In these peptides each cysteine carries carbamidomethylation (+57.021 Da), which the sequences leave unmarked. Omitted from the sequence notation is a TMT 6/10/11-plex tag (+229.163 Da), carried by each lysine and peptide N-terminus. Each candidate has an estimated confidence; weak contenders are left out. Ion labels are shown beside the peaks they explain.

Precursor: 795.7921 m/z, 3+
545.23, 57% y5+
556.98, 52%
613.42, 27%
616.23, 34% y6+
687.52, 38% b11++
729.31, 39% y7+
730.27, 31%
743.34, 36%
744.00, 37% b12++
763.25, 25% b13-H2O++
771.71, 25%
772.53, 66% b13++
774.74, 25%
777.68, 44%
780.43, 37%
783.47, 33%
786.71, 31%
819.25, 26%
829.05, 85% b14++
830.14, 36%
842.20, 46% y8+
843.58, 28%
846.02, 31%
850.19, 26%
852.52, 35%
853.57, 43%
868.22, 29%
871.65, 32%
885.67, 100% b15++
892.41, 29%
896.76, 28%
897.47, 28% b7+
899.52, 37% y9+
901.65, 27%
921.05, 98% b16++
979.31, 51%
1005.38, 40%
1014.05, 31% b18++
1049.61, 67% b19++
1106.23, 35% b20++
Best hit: VNNLGGLSFLELGIIADAAIR, probability 0.90
PTMs: only the fixed ones
Elemental formula: C105[13C]4H182N27[15N]O31
Theoretical neutral mass: 2384.3630 Da
Mass error: -3.6 ppm
Bond coverage: 10 of 20
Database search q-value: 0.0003
Protein's organism: Rattus norvegicus
Precursor neutral mass: 2384.354 Da
Peptide ends: one end was not made by the enzyme

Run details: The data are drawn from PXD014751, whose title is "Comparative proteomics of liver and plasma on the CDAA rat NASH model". The origin of the sample is Rattus norvegicus. The sample: strain: Han Wistar (RjHan:WI); time: 12 weeks on diet; diet: CDAA and CSAA animals mixed in one TMT plex. Proteins were proteolysed with trypsin. Spectra from Orbitrap Fusion Lumos, fragmentation method CID. MS2 resolution: low (0.5 m/z tolerance).